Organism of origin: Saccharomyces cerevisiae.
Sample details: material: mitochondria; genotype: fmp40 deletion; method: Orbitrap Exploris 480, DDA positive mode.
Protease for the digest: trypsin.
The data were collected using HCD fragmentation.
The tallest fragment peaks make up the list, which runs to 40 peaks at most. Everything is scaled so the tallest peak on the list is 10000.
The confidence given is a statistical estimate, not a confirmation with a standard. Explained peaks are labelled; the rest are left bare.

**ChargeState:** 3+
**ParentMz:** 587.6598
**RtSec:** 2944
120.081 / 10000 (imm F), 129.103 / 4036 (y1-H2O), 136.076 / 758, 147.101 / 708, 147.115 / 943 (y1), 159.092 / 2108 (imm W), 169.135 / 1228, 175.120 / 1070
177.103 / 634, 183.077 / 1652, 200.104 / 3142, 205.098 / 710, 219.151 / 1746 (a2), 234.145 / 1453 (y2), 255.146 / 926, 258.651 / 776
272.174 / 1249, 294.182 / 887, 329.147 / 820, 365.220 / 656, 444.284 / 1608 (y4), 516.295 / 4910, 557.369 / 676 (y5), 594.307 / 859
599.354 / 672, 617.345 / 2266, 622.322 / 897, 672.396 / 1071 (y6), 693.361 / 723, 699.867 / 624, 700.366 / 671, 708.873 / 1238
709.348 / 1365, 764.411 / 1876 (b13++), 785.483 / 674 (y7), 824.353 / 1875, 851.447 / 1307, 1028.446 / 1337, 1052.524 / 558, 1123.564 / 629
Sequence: VFKGDDKWIDLPISK
Match confidence: 90%
PTMs: none; Calculated monoisotopic mass: 1759.9509 Da; Protein match: NADH-cytochrome b5 reductase 2 (MCR1, P36060); Location: 46-60; Protein's organism: Saccharomyces cerevisiae; Neutral mass: 1759.958 Da; Residues the ladder does not order: V1-W8, P12-I13